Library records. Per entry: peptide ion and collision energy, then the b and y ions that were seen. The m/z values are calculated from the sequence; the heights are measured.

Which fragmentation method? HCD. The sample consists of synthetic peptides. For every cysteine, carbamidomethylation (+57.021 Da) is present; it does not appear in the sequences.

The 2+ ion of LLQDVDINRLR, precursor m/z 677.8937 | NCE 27
[1180.6685 0.12] [b10]
[1128.6119 0.04] [y9]
[1067.5844 0.10] [b9]
[1000.5534 0.06] [y8]
[885.5265 0.07] [y7]
[786.4581 0.03] [y6]
[684.3563 0.24] [b6]
[671.4311 0.52] [y5]
[621.3517 0.15] [y10^2]
[569.3293 0.03] [b5]
[564.8096 0.22] [y9^2]
[500.7803 0.10] [y8^2]
[470.2609 0.11] [b4]
[443.2669 1.00] [y7^2]
[393.7327 0.04] [y6^2]
[355.2340 0.07] [b3]
[336.2192 0.30] [y5^2]
[288.2030 0.03] [y2]
[227.1754 0.14] [b2]
[175.1190 0.20] [y1]

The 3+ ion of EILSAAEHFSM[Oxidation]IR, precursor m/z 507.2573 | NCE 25
[1164.5466 0.01] [y10]
[1077.5146 0.01] [y9]
[1006.4775 0.01] [y8]
[935.4404 0.01] [y7]
[806.3978 0.03] [y6]
[695.8610 0.01] [y12^2]
[669.3389 0.06] [y5]
[639.3190 0.57] [y11^2]
[582.7770 1.00] [y10^2]
[539.2609 0.32] [y9^2]
[522.2704 0.04] [y4]
[503.7424 0.17] [y8^2]
[468.2238 0.04] [y7^2]
[443.2500 0.01] [b4]
[435.2384 0.01] [y3]
[403.7025 0.06] [y6^2]
[356.2180 0.01] [b3]
[335.1731 0.01] [y5^2]
[288.2030 0.01] [y2]
[243.1339 0.07] [b2]
[175.1190 0.01] [y1]

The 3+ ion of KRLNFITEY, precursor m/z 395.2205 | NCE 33
[873.5305 0.04] [b7]
[772.4828 0.06] [b6]
[659.3987 0.34] [b5]
[512.3303 0.15] [b4]
[501.7902 0.04] [b8^2]
[386.7451 0.03] [b6^2]
[330.2030 0.09] [b5^2]
[285.2033 0.02] [b2]
[182.0812 1.00] [y1]

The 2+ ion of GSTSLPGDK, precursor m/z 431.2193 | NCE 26
[717.3777 0.23] [y7]
[616.3301 0.46] [y6]
[529.2980 0.24] [y5]
[446.2245 0.01] [b5]
[416.2140 1.00] [y4]
[402.7085 0.01] [y8^2]
[359.1925 0.08] [y7^2]
[333.1405 0.01] [b4]
[319.1612 0.06] [y3]
[308.6687 0.01] [y6^2]
[265.1526 0.03] [y5^2]
[262.1397 0.02] [y2]
[246.1084 0.01] [b3]
[208.6106 0.02] [y4^2]
[147.1128 0.04] [y1]
[145.0608 0.10] [b2]

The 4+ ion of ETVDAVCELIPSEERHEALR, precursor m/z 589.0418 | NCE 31
[1017.4557 0.01] [b9]
[1012.4969 0.01] [y17^2]
[919.4649 0.01] [y15^2]
[904.3717 0.03] [b8]
[869.9307 0.10] [y14^2]
[789.9153 0.12] [y13^2]
[775.3291 0.01] [b7]
[725.3940 0.12] [y12^2]
[668.8521 0.17] [y11^2]
[625.3416 0.02] [y5]
[615.2985 0.02] [b6]
[613.3124 0.23] [y15^3]
[612.3100 1.00] [y10^2]
[580.2896 0.03] [y14^3]
[563.7836 0.06] [y9^2]
[520.2676 0.02] [y8^2]
[516.2300 0.03] [b5]
[455.7463 0.03] [y7^2]
[445.1929 0.01] [b4]
[408.5424 0.11] [y10^3]
[391.2250 0.01] [y6^2]
[359.2401 0.02] [y3]
[288.2030 0.01] [y2]
[231.0975 0.01] [b2]
[175.1190 0.03] [y1]

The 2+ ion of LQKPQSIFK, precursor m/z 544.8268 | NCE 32
[975.5622 0.03] [y8]
[942.5407 0.02] [b8]
[847.5036 0.49] [y7]
[795.4723 0.03] [b7]
[719.4086 1.00] [y6]
[682.3882 0.02] [b6]
[622.3559 0.04] [y5]
[595.3562 0.01] [b5]
[494.2973 0.10] [y4]
[488.2847 0.03] [y8^2]
[471.7740 0.01] [b8^2]
[424.2554 0.16] [y7^2]
[407.2653 0.02] [y3]
[398.2398 0.03] [b7^2]
[370.2449 0.02] [b3]
[360.2080 0.02] [y6^2]
[341.6978 0.01] [b6^2]
[294.1812 0.15] [y2]
[242.1499 0.38] [b2]
[147.1128 0.16] [y1]

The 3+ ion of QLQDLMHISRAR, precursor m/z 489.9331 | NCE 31
[670.3668 0.23] [y11^2]
[613.8248 0.98] [y10^2]
[549.7955 1.00] [y9^2]
[492.2820 0.65] [y8^2]
[489.2892 0.09] [y4]
[435.7400 0.42] [y7^2]
[370.2197 0.20] [y6^2]
[301.6903 0.06] [y5^2]
[242.1499 0.08] [b2]
[175.1190 0.55] [y1]

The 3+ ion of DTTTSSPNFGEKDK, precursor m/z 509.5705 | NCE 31
[1108.5270 0.33] [y10]
[1021.4949 0.21] [y9]
[934.4629 0.68] [y8]
[837.4101 0.16] [y7]
[723.3672 0.34] [y6]
[655.8148 0.63] [y12^2]
[605.2910 0.61] [y11^2]
[576.2988 0.43] [y5]
[554.7671 0.52] [y10^2]
[519.2773 0.06] [y4]
[511.2511 0.52] [y9^2]
[467.7351 1.00] [y8^2]
[419.2087 0.04] [y7^2]
[390.2347 0.12] [y3]
[362.1872 0.07] [y6^2]
[318.1296 0.02] [b3]
[288.6530 0.03] [y5^2]
[262.1397 0.12] [y2]
[217.0819 0.43] [b2]
[147.1128 0.17] [y1]

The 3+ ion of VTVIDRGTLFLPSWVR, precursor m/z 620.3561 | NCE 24
[1215.7096 0.10] [b11]
[1102.6255 0.22] [b10]
[955.5571 0.15] [b9]
[904.5040 0.08] [y7]
[880.4963 0.19] [y15^2]
[842.4730 0.05] [b8]
[829.9725 0.60] [y14^2]
[780.4383 0.24] [y13^2]
[757.4355 0.13] [y6]
[723.8962 0.09] [y12^2]
[666.3828 0.02] [y11^2]
[644.3515 1.00] [y5]
[608.3585 0.06] [b11^2]
[551.8164 0.12] [b10^2]
[547.2987 0.07] [y4]
[478.2822 0.06] [b9^2]
[460.2667 0.02] [y3]
[452.7556 0.01] [y7^2]
[421.7402 0.02] [b8^2]
[379.2214 0.08] [y6^2]
[322.6794 0.38] [y5^2]
[300.1918 0.02] [b3]
[201.1234 0.22] [b2]
[175.1190 0.02] [y1]

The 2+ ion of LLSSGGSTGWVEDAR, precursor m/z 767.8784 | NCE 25
[1308.5815 1.00] [y13]
[1221.5494 0.54] [y12]
[1134.5175 0.92] [y11]
[1077.4960 0.35] [y10]
[933.4424 0.44] [y8]
[832.3948 0.53] [y7]
[775.3734 0.13] [y6]
[711.3364 0.64] [y14^2]
[703.3621 0.14] [b8]
[654.7944 0.66] [y13^2]
[611.2784 0.10] [y12^2]
[589.2940 0.47] [y5]
[490.2256 0.17] [y4]
[314.2074 0.15] [b3]
[246.1561 0.47] [y2]
[227.1754 0.63] [b2]

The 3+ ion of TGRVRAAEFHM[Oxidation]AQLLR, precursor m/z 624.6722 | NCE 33
[884.4771 0.07] [y7]
[849.4489 0.26] [b15^2]
[841.4639 0.09] [b8]
[792.9068 0.13] [b14^2]
[779.4196 0.13] [y13^2]
[747.4182 0.60] [y6]
[736.3648 0.18] [b13^2]
[712.4213 0.06] [b7]
[636.8170 0.08] [b11^2]
[616.3162 0.20] [y10^2]
[600.3828 0.43] [y5]
[563.2993 0.33] [b10^2]
[529.3456 0.08] [y4]
[494.7698 0.16] [b9^2]
[442.7422 0.17] [y7^2]
[421.2356 0.52] [b8^2]
[401.2871 0.08] [y3]
[356.7143 0.05] [b7^2]
[315.1775 0.09] [b3]
[288.2030 0.05] [y2]
[285.6772 0.11] [b5^2]
[175.1190 1.00] [y1]
[159.0764 0.12] [b2]
[158.0924 0.11] [b3^2]

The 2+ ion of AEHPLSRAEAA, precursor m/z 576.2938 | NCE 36
[951.5007 0.04] [y9]
[814.4418 1.00] [y8]
[717.3890 0.07] [y7]
[604.3049 0.05] [y6]
[540.7753 0.01] [y10^2]
[517.2729 0.01] [y5]
[496.2514 0.02] [b9^2]
[476.2540 0.07] [y9^2]
[431.7301 0.02] [b8^2]
[407.7245 0.06] [y8^2]
[396.2116 0.01] [b7^2]
[338.1459 0.19] [b3]
[201.0870 0.02] [b2]
[161.0921 0.01] [y2]